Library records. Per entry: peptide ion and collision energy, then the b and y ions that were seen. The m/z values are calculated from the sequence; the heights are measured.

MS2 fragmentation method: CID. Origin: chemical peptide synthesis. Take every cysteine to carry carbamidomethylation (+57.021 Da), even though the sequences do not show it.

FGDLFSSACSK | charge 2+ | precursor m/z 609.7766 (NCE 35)
BEGIN PEAKS
205.097: 4 (b2)
234.145: 3 (y2)
276.626: 1 (y5^2)
320.124: 36 (b3)
320.142: 36 (y6^2)
393.676: 1 (y7^2)
394.175: 10 (y3)
433.208: 19 (b4)
450.218: 1 (y8^2)
465.213: 12 (y4)
507.732: 4 (y9^2)
536.242: 5 (y10^2)
552.245: 41 (y5)
580.277: 44 (b5)
639.277: 98 (y6)
667.309: 8 (b6)
754.341: 4 (b7)
786.345: 100 (y7)
825.378: 5 (b8)
899.429: 15 (y8)
985.408: 4 (b9)
1014.456: 12 (y9)
1071.478: 7 (y10)
1072.440: 6 (b10)
END PEAKS

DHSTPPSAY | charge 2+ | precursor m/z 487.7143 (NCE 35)
BEGIN PEAKS
182.081: 48 (y1)
221.090: 1 (b4^2)
253.093: 14 (b2)
253.118: 14 (y2)
318.143: 1 (b6^2)
340.125: 4 (b3)
340.150: 4 (y3)
397.177: 33 (b8^2)
430.201: 2 (y8^2)
437.203: 5 (y4)
441.173: 25 (b4)
534.256: 31 (y5)
538.226: 3 (b5)
635.278: 4 (b6)
635.304: 4 (y6)
722.310: 18 (b7)
722.336: 18 (y7)
793.348: 100 (b8)
859.394: 1 (y8)
END PEAKS

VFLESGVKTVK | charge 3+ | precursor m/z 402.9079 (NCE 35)
BEGIN PEAKS
147.113: 1 (y1)
174.118: 1 (y3^2)
238.166: 1 (y4^2)
246.181: 1 (y2)
247.144: 10 (b2)
287.700: 1 (y5^2)
316.211: 1 (y6^2)
347.229: 1 (y3)
359.727: 5 (y7^2)
360.228: 5 (b3)
424.248: 3 (y8^2)
475.324: 1 (y4)
480.790: 100 (y9^2)
481.271: 100 (b9^2)
489.271: 1 (b4)
554.324: 17 (y10^2)
574.392: 1 (y5)
576.303: 1 (b5)
631.414: 1 (y6)
633.324: 1 (b6)
718.446: 1 (y7)
732.393: 1 (b7)
847.488: 1 (y8)
961.535: 1 (b9)
END PEAKS

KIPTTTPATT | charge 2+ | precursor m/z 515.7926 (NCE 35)
BEGIN PEAKS
221.113: 12 (y2)
242.186: 33 (b2)
271.171: 1 (b5^2)
292.150: 1 (y3)
321.695: 1 (b6^2)
339.239: 2 (b3)
370.221: 1 (b7^2)
389.203: 87 (y4)
405.740: 2 (b8^2)
440.287: 10 (b4)
456.263: 78 (b9^2)
490.251: 35 (y5)
541.334: 33 (b5)
591.298: 8 (y6)
642.382: 100 (b6)
692.346: 5 (y7)
739.435: 1 (b7)
789.399: 96 (y8)
810.472: 32 (b8)
902.483: 1 (y9)
911.520: 49 (b9)
END PEAKS

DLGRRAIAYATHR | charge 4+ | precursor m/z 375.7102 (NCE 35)
BEGIN PEAKS
138.413: 1 (y3^3)
156.593: 7 (y2^2)
162.092: 1 (y4^3)
175.119: 15 (y1)
200.119: 1 (b5^3)
207.116: 10 (y3^2)
216.447: 1 (y5^3)
221.624: 1 (b4^2)
229.118: 1 (b2)
240.126: 1 (y6^3)
242.635: 4 (y4^2)
261.493: 1 (b7^3)
277.821: 2 (y7^3)
286.140: 1 (b3)
299.675: 3 (b5^2)
301.500: 1 (y8^3)
312.178: 32 (y2)
324.167: 2 (y5^2)
335.193: 2 (b6^2)
353.533: 2 (y9^3)
363.205: 1 (b10^3)
391.735: 5 (b7^2)
396.888: 3 (b11^3)
405.567: 1 (y10^3)
413.226: 40 (y3)
416.227: 1 (y7^2)
424.574: 3 (y11^3)
427.254: 59 (b8^2)
442.574: 7 (b12^3)
451.746: 6 (y8^2)
484.263: 9 (y4)
508.785: 100 (b9^2)
529.796: 1 (y9^2)
544.304: 35 (b10^2)
594.828: 8 (b11^2)
598.342: 1 (b5)
607.847: 1 (y10^2)
636.358: 1 (y11^2)
647.326: 1 (y5)
663.357: 1 (b12^2)
669.379: 1 (b6)
692.900: 1 (y12^2)
718.363: 1 (y6)
782.463: 1 (b7)
831.447: 1 (y7)
853.500: 1 (b8)
END PEAKS

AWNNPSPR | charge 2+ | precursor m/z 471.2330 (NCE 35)
BEGIN PEAKS
175.119: 3 (y1)
258.124: 49 (b2)
272.172: 29 (y2)
342.675: 4 (y6^2)
359.204: 9 (y3)
372.167: 12 (b3)
435.714: 9 (y7^2)
456.257: 100 (y4)
486.210: 40 (b4)
570.299: 33 (y5)
583.262: 4 (b5)
670.294: 9 (b6)
684.342: 94 (y6)
767.347: 1 (b7)
870.422: 1 (y7)
END PEAKS

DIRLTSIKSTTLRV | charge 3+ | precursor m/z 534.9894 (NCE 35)
BEGIN PEAKS
193.113: 1 (b3^2)
194.139: 1 (y3^2)
229.118: 1 (b2)
274.187: 1 (y2)
295.187: 1 (y5^2)
300.179: 1 (b5^2)
338.703: 1 (y6^2)
343.695: 1 (b6^2)
385.219: 5 (b3)
387.271: 6 (y3)
400.237: 1 (b7^2)
402.751: 14 (y7^2)
459.293: 5 (y8^2)
464.285: 14 (b8^2)
488.319: 16 (y4)
498.303: 7 (b4)
507.801: 15 (b9^2)
553.332: 1 (y10^2)
558.325: 1 (b10^2)
589.367: 26 (y5)
599.351: 5 (b5)
608.848: 1 (b11^2)
609.874: 3 (y11^2)
665.390: 1 (b12^2)
676.399: 100 (y6)
686.383: 17 (b6)
743.441: 4 (b13^2)
744.467: 1 (y13^2)
799.467: 57 (b7)
804.494: 11 (y7)
917.578: 1 (y8)
927.562: 7 (b8)
1004.610: 1 (y9)
1014.594: 1 (b9)
1115.642: 1 (b10)
END PEAKS

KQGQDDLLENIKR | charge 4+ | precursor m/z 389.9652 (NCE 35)
BEGIN PEAKS
129.084: 16 (b2^2)
139.438: 1 (y3^3)
152.111: 1 (y2^2)
175.119: 14 (y1)
177.452: 1 (y4^3)
220.466: 1 (y5^3)
221.624: 7 (b4^2)
257.161: 5 (b2)
258.161: 4 (y6^3)
265.674: 11 (y4^2)
279.138: 12 (b5^2)
295.855: 27 (y7^3)
303.214: 8 (y2)
314.182: 3 (b3)
330.195: 100 (y5^2)
334.198: 10 (y8^3)
336.651: 51 (b6^2)
386.737: 1 (y6^2)
393.193: 1 (b7^2)
415.226: 4 (y10^3)
416.298: 8 (y3)
434.233: 12 (y11^3)
442.241: 16 (b4)
443.279: 87 (y7^2)
449.735: 5 (b8^2)
476.920: 28 (y12^3)
500.793: 23 (y8^2)
514.256: 2 (b9^2)
530.341: 35 (y4)
557.268: 6 (b5)
558.306: 20 (y9^2)
571.278: 2 (b10^2)
622.336: 1 (y10^2)
659.383: 6 (y5)
672.295: 11 (b6)
714.876: 1 (y12^2)
772.468: 1 (y6)
785.379: 1 (b7)
885.552: 1 (y7)
898.463: 1 (b8)
1027.505: 1 (b9)
END PEAKS

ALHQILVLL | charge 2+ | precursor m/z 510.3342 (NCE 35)
BEGIN PEAKS
185.128: 1 (b2)
245.186: 32 (y2)
282.169: 1 (b5^2)
322.187: 1 (b3)
338.711: 1 (b6^2)
344.254: 5 (y3)
388.245: 10 (b7^2)
418.274: 1 (y7^2)
444.787: 100 (b8^2)
450.246: 1 (b4)
457.338: 2 (y4)
563.330: 3 (b5)
570.422: 1 (y5)
676.414: 10 (b6)
698.481: 1 (y6)
775.482: 67 (b7)
835.540: 1 (y7)
888.567: 17 (b8)
END PEAKS

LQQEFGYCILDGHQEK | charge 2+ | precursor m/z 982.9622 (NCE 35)
BEGIN PEAKS
276.155: 1 (y2)
370.208: 7 (b3)
404.214: 7 (y3)
470.248: 3 (y8^2)
499.251: 15 (b4)
541.273: 11 (y4)
550.264: 2 (y9^2)
598.294: 79 (y5)
631.795: 2 (y10^2)
646.320: 10 (b5)
660.306: 2 (y11^2)
703.341: 7 (b6)
713.321: 67 (y6)
733.840: 8 (y12^2)
781.359: 3 (b13^2)
798.362: 6 (y13^2)
826.405: 60 (y7)
845.388: 12 (b14^2)
862.391: 55 (y14^2)
866.404: 22 (b7)
909.909: 14 (b15^2)
926.420: 8 (y15^2)
939.489: 36 (y8)
1026.435: 9 (b8)
1099.520: 71 (y9)
1139.519: 17 (b9)
1252.603: 17 (b10)
1262.583: 32 (y10)
1319.605: 100 (y11)
1367.630: 35 (b11)
1424.651: 2 (b12)
1466.673: 59 (y12)
1561.710: 19 (b13)
1595.716: 24 (y13)
1689.769: 10 (b14)
1723.774: 12 (y14)
1818.812: 3 (b15)
END PEAKS

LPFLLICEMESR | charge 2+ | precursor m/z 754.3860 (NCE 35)
BEGIN PEAKS
211.144: 1 (b2)
262.151: 10 (y2)
358.213: 28 (b3)
391.194: 9 (y3)
406.157: 1 (y6^2)
471.297: 30 (b4)
519.241: 1 (y8^2)
522.234: 13 (y4)
575.783: 1 (y9^2)
584.381: 49 (b5)
649.318: 21 (y10^2)
651.277: 21 (y5)
697.465: 61 (b6)
697.844: 61 (y11^2)
811.307: 95 (y6)
857.495: 3 (b7)
924.391: 100 (y7)
986.538: 6 (b8)
1037.475: 76 (y8)
1117.578: 7 (b9)
1150.559: 33 (y9)
1246.621: 15 (b10)
1297.628: 13 (y10)
1333.653: 3 (b11)
1394.681: 2 (y11)
END PEAKS

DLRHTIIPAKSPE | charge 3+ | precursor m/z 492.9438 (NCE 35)
BEGIN PEAKS
148.060: 1 (y1)
229.118: 1 (b2)
245.113: 4 (y2)
261.643: 1 (b4^2)
266.142: 1 (y5^2)
312.167: 5 (b5^2)
314.669: 53 (y6^2)
332.145: 5 (y3)
368.709: 42 (b6^2)
371.211: 21 (y7^2)
385.219: 1 (b3)
425.251: 94 (b7^2)
460.240: 2 (y4)
473.777: 5 (b8^2)
478.277: 1 (y9^2)
509.296: 1 (b9^2)
522.278: 3 (b4)
531.277: 4 (y5)
546.806: 1 (y10^2)
573.343: 4 (b10^2)
616.859: 3 (b11^2)
623.326: 4 (b5)
628.330: 100 (y6)
665.385: 8 (b12^2)
681.399: 1 (y12^2)
736.410: 22 (b6)
741.414: 16 (y7)
849.494: 20 (b7)
854.498: 1 (y8)
946.547: 1 (b8)
955.546: 1 (y9)
1017.584: 1 (b9)
1092.605: 1 (y10)
END PEAKS

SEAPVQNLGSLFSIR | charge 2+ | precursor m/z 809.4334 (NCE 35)
BEGIN PEAKS
288.119: 3 (b3)
288.203: 3 (y2)
375.235: 9 (y3)
385.172: 1 (b4)
390.224: 1 (y7^2)
484.240: 3 (b5)
522.303: 12 (y4)
567.817: 1 (y10^2)
612.299: 3 (b6)
617.351: 1 (y11^2)
635.388: 5 (y5)
665.878: 100 (y12^2)
701.396: 49 (y13^2)
722.420: 6 (y6)
726.342: 3 (b7)
765.917: 1 (y14^2)
779.441: 27 (y7)
839.426: 7 (b8)
892.525: 8 (y8)
896.447: 3 (b9)
983.479: 2 (b10)
1006.568: 14 (y9)
1096.563: 4 (b11)
1134.627: 10 (y10)
1233.695: 1 (y11)
1243.632: 5 (b12)
1330.664: 8 (b13)
1330.748: 8 (y12)
1401.785: 1 (y13)
1443.748: 2 (b14)
END PEAKS

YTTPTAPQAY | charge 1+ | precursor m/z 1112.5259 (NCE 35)
BEGIN PEAKS
366.166: 1 (b3)
381.177: 1 (y3)
463.219: 1 (b4)
478.230: 100 (y4)
549.267: 14 (y5)
564.266: 1 (b5)
635.304: 13 (b6)
650.314: 1 (y6)
732.356: 1 (b7)
747.367: 76 (y7)
848.415: 31 (y8)
860.415: 7 (b8)
931.452: 24 (b9)
949.463: 1 (y9)
END PEAKS